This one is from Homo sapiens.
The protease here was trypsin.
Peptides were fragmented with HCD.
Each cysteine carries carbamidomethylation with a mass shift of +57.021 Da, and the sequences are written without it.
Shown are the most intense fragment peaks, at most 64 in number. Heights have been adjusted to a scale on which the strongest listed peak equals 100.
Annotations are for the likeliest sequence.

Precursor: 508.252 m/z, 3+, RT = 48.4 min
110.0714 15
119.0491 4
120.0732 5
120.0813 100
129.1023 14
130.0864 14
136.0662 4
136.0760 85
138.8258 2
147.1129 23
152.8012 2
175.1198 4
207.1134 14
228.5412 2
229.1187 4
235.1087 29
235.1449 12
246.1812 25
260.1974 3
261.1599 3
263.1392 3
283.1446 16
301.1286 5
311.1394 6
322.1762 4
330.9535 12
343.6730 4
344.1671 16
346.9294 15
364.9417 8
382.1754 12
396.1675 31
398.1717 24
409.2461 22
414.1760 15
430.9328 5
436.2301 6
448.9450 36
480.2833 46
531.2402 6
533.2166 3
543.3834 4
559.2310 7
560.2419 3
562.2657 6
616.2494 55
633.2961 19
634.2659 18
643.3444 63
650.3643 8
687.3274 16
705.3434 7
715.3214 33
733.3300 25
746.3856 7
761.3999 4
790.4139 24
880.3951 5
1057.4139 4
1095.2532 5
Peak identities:
- 147.11: y1
- 246.18: y2
- 409.25: y3
- 480.28: y4
- 643.34: y5
- 322.18: y5 2+
- 790.41: y6
- 414.18: b3
- 634.27: b5
- 733.33: b6
- 880.40: b7
- 129.10: y1-H2O
- 130.09: y1-NH3
- 396.17: b3-H2O
- 559.23: b4-H2O
- 616.25: b5-H2O
- 715.32: b6-H2O
- 207.11: int YA-CO
- 235.11: int YA
- 235.14: int YV-CO
- 263.14: int YV
- 283.14: int FY-CO
- 301.13: int HY
- 311.14: int FY
- 382.18: int FYA
- 398.17: int YAY
- 110.07: imm(H)
- 120.08: imm(F)
- 136.08: imm(Y)
Assignment: Q(+0.98)FHYGVFYAYVK [99%]
PTMs: deamidation on Q1
Molecular formula: C77H99N15O18
Monoisotopic mass: 1521.7293 Da
Share of listed intensity explained: 77%
Protein match: V-type proton ATPase subunit d 2 (ATP6V0D2, Q8N8Y2)
Protein positions: 308-319
Observed mass: 1521.734 Da
Order taken from the database: Q1-H3, Y4-G5